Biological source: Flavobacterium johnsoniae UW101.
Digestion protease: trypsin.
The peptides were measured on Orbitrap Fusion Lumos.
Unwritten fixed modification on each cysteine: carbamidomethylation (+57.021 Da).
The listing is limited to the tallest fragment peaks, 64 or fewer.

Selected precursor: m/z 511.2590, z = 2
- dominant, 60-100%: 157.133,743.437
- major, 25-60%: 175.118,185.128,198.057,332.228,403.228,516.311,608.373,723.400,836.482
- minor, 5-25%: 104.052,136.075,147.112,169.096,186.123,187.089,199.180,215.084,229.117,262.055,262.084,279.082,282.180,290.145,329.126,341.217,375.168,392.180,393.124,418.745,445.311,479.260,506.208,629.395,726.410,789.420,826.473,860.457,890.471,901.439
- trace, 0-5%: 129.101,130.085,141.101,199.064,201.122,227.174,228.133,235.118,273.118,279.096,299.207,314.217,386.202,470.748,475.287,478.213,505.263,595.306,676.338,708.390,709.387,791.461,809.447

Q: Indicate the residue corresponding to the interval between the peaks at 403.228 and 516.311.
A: The gap is 113.083, which matches leucine or isoleucine (L/I), residue mass 113.084.

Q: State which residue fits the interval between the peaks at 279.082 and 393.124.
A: Peak-to-peak difference 114.042; matches asparagine (N), residue mass 114.043.

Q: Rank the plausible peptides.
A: MM(ox)NLLIDR
Conf.: 95%

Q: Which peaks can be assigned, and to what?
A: 104.052 = imm(M), 175.118 = y1, 215.084 = b2-CH4SO, 273.118 = y2-NH3, 279.082 = b2, 290.145 = y2, 329.126 = b3-CH4SO, 341.217 = int(NLL), 375.168 = int(M(ox)NL), 386.202 = y3-NH3, 393.124 = b3, 403.228 = y3, 478.213 = a4, 479.260 = precursor-CH4SO++, 506.208 = b4, 516.311 = y4, 629.395 = y5, 726.410 = y6-NH3, 743.437 = y6, 826.473 = y7-CH4SO, 890.471 = y7

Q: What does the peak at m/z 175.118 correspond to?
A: The peak at m/z 175.118 comes from y1, that is, the last residue (R), charge 1+.

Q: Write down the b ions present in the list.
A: b2, b3 and b4.

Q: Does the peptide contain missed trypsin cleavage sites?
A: Missed sites: 0.

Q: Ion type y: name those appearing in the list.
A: y1, y2, y3, y4, y5, y6 and y7.